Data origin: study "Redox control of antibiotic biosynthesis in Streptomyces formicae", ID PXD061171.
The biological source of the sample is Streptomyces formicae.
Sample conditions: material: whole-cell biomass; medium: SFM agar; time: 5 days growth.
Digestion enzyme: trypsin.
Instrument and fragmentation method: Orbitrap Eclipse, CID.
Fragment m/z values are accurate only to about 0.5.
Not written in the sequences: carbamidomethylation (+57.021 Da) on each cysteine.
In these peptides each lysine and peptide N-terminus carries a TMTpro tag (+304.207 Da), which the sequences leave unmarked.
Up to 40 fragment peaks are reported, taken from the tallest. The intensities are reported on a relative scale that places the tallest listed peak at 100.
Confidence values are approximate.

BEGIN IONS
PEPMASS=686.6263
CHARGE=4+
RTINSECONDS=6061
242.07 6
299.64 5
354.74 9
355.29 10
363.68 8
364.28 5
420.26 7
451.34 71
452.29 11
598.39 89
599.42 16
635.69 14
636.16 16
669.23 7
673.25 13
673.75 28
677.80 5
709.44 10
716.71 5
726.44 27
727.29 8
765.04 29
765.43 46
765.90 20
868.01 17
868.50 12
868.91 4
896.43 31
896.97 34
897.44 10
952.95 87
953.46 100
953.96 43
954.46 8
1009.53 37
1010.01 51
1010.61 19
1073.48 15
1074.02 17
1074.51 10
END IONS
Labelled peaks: 299.64 y2²⁺, 363.68 y3²⁺, 420.26 y4²⁺, 451.34 y1, 452.29 y1 iso1, 598.39 y2, 599.42 y2 iso1, 635.69 y8²⁺, 669.23 b10²⁺, 709.44 y3-NH3, 726.44 y3, 727.29 y3 iso1, 896.43 b14²⁺, 953.46 b15²⁺, 1010.01 b16²⁺, 1074.02 b17²⁺
First choice: GISDSLDETDHLFGLIQFK
Match probability: 0.90
Not ruled out: none in contention
Modifications: only the fixed ones
Formula: C112[13C]14H197N25[15N]4O38
Monoisotopic mass: 2742.4725 Da
Precursor mass error: +1.3 ppm
Backbone bonds with an ion: 7 of 18